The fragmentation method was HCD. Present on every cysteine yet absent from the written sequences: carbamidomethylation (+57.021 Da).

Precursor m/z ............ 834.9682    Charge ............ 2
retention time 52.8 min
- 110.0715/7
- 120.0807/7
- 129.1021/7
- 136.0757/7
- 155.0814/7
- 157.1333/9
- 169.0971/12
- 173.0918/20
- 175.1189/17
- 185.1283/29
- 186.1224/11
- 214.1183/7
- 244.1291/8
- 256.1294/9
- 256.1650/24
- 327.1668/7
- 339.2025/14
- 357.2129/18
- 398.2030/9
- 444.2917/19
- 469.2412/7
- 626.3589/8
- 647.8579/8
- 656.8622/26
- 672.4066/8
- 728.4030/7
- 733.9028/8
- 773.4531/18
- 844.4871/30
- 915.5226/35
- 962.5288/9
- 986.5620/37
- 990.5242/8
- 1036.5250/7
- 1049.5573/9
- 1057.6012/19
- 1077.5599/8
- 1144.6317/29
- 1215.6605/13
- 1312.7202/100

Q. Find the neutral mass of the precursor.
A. 1667.922 Da, i.e. (m/z − 1.00728) × 2.

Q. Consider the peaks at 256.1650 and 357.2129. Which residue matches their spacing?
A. Subtraction gives 101.0479, which matches the residue mass of threonine (T) (101.0477).

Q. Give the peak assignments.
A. 175.1189 y1; 444.2917 y4; 672.4066 y6; 773.4531 y7; 844.4871 y8; 915.5226 y9; 986.5620 y10; 1057.6012 y11; 1144.6317 y12; 1215.6605 y13; 1312.7202 y14; 656.8622 y14^2; 185.1283 b2; 256.1650 b3; 357.2129 b4; 647.8579 y14-H2O^2; 733.9028 y16-H2O^2; 339.2025 b4-H2O; 157.1333 a2; 155.0814 int(AT-H2O); 169.0971 int(PA); 173.0918 int(AT); 214.1183 int(AAA); 244.1291 int(AAT); 256.1294 int(PAS); 327.1668 int(PASA); 398.2030 int(PASAA); 469.2412 int(PASAAA)

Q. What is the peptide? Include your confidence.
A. IAATPASAAAATLDVAVR
Estimated confidence: 0.99
Alternatives: none

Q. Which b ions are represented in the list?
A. b2, b3 and b4.